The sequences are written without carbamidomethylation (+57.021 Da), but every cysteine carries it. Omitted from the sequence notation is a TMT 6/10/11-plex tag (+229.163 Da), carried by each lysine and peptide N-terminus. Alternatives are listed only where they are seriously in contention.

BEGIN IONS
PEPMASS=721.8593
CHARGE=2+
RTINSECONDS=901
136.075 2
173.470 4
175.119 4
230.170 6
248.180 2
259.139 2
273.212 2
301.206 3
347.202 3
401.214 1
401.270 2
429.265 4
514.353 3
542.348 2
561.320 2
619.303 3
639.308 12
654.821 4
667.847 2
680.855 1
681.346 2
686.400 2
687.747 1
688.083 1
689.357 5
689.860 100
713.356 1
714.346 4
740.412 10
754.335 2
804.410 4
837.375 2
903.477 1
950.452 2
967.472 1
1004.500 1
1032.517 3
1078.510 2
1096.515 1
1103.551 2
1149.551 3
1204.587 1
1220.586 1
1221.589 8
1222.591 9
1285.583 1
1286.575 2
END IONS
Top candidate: AQLM[+15.9949]DYEATR
Conf.: 99%
Calculated monoisotopic mass: 1441.7074 Da
Precursor error: -2.3 ppm
Share of listed intensity explained: 75%
Source protein: Hydrolase-like protein (CTHT_0049390, G0SB94)
Observed mass: 1441.704 Da
Assignments: 136.075 imm Y | 175.119 y1 | 230.170 tag ion | 259.139 y2-NH3 | 273.212 a1 | 301.206 b1 | 347.202 y3 | 401.270 a2 | 429.265 b2 | 514.353 a3 | 542.348 b3 | 639.308 y5 | 689.860 p-CH4SO++ | 740.412 b5-CH4SO | 754.335 y6 | 804.410 b5 | 837.375 y7-CH4SO | 903.477 b6-CH4SO | 950.452 b6-NH3 | 967.472 b6 | 1032.517 b7-CH4SO | 1078.510 b7-H2O | 1096.515 b7 | 1103.551 b8-CH4SO | 1149.551 b8-H2O

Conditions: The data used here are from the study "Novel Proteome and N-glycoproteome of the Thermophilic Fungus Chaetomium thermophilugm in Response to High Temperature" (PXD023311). Species sampled: Thermochaetoides thermophila. The sample: strain: CGMCC 3.17990; material: mycelium; medium: CCM medium; time: 3 days growth; temperature: 30, 50 and 55 °C mixed in one TMT set; fraction: 12. The peptides result from digestion with trypsin. Fragmentation by HCD; spectra measured on Q Exactive Plus.